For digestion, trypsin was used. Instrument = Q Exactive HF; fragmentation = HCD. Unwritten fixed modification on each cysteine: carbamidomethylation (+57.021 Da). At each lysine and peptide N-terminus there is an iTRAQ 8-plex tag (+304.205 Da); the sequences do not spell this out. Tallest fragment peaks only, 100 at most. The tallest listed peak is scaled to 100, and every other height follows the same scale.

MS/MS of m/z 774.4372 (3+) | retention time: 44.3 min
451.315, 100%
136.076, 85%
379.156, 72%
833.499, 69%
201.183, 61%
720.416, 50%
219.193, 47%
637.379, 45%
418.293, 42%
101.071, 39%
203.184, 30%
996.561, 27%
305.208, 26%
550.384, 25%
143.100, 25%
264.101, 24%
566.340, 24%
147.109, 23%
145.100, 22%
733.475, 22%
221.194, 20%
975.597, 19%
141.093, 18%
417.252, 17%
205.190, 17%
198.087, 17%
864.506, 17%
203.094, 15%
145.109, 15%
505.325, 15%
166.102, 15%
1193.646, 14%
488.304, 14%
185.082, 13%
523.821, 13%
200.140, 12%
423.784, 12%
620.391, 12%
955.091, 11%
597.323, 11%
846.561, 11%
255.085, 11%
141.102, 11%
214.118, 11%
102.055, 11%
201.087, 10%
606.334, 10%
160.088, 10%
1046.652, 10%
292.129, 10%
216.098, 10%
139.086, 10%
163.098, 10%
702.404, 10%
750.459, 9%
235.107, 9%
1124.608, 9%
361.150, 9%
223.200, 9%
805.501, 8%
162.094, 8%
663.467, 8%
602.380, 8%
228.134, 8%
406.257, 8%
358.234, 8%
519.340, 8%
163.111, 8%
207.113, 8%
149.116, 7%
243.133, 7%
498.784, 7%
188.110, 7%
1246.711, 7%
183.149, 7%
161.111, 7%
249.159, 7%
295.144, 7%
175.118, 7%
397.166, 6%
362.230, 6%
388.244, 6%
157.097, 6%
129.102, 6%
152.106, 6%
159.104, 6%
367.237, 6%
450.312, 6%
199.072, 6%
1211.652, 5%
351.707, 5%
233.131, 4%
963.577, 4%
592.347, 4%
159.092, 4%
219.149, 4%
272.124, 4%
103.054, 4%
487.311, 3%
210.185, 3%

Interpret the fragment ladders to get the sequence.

The uncharged mass of the precursor at m/z 774.4372 (3+) is 2320.290 Da.

Series: y; read from: C-terminus; start: water plus a proton (19.018):
y1 451.315: +432.297 = K(+304.21)
y2 566.340: +115.025 = D
y3 637.379: +71.039 = A
y4 750.459: +113.080 = L/I
y5 864.506: +114.047 = N
y6 963.577: +99.071 = V
Last y ion to whole peptide (MH+): 1357.72 = unidentified residues

With a proton (1.007) as the starting point, the b ladder from the N-terminus reads:
b1 418.293: +417.286 = L/I with the terminal +304.21
b2 505.325: +87.032 = S
b4 720.416: +215.091 = possibly N + T, or Q + S (order not shown)
b5 833.499: +113.083 = L/I
b6 996.561: +163.062 = Y
b7 1124.608: +128.047 = Q
b8 1211.652: +87.044 = S

Joining the ladders at b 1211.652 and y 963.577: 147.08 = F

Sequence with mass gaps: LS{215.091}LYQSFVNLADK. Any L could be I.

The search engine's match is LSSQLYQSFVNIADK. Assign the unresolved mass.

SQ accounts for the 215.091 gap (calc. 215.091).
Peptide mass: 2320.289 Da (calculated).

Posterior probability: 99%
Annotated peaks: 451.315 (y_1), 566.340 (y_2), 637.379 (y_3), 750.459 (y_4), 864.506 (y_5), 963.577 (y_6), 418.293 (b_1), 505.325 (b_2), 720.416 (b_4), 833.499 (b_5), 996.561 (b_6), 1124.608 (b_7), 1211.652 (b_8), 487.311 (b_2-H2O), 702.404 (b_4-H2O), 1193.646 (b_8-H2O), 805.501 (a_5), 361.150 (int. YQS-H2O), 379.156 (int. YQS), 101.071 (imm. Q), 136.076 (imm. Y), 305.208 (cleaved tag)